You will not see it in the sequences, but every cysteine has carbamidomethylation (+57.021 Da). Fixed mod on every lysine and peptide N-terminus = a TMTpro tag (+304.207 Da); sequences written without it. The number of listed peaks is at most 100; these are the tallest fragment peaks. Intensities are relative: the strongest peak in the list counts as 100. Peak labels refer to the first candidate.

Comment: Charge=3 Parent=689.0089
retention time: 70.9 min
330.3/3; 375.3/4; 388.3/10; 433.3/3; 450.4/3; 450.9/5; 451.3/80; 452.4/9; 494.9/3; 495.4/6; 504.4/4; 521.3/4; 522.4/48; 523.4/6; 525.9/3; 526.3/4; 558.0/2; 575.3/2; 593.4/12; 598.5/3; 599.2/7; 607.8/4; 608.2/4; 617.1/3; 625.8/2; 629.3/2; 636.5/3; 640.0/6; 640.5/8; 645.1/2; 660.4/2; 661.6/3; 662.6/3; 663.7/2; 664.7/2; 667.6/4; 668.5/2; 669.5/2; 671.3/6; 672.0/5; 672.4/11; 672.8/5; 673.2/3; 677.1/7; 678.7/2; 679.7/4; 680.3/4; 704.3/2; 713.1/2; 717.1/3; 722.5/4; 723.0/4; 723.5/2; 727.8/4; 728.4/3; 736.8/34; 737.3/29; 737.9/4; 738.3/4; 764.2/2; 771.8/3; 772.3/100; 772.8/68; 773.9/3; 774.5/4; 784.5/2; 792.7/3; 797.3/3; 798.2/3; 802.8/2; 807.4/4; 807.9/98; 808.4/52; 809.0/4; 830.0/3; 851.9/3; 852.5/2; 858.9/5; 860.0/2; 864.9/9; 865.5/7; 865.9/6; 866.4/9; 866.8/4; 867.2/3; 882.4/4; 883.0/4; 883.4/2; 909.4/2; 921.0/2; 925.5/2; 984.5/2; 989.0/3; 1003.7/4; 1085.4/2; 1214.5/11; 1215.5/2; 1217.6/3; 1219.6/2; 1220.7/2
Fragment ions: 451.3 y(1); 522.4 y(2); 593.4 y(3); 722.5 y(4); 984.5 b(5); 1214.5 b(7); 672.4 b(8)^2; 736.8 b(9)^2; 772.3 b(10)^2; 807.9 b(11)^2; 452.4 y(1) iso1; 523.4 y(2) iso1; 1215.5 b(7) iso1
Hits:
  WGFCETEEEAAK (confidence 99%)
Molecular formula: C79[13C]14H139N17[15N]4O29S; Error: -3.4 ppm; Explained intensity: 48%; Bonds covered: 6 of 11; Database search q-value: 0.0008; Protein: Protein sel-1 homolog 1 (SEL1L, Q9UBV2); Organism: Homo sapiens; Order taken from the database: W1-E5, T6-E7

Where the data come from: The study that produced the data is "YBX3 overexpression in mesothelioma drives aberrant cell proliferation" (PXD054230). organism=Homo sapiens. Experimental condition: material: cultured cells; mixed conditions: mesothelioma patient-derived cell lines 7T, 8T, 13T and healthy primary control cells. Enzyme: trypsin. Acquisition: CID on Orbitrap Fusion Lumos. MS2 resolution: low (0.5 m/z tolerance).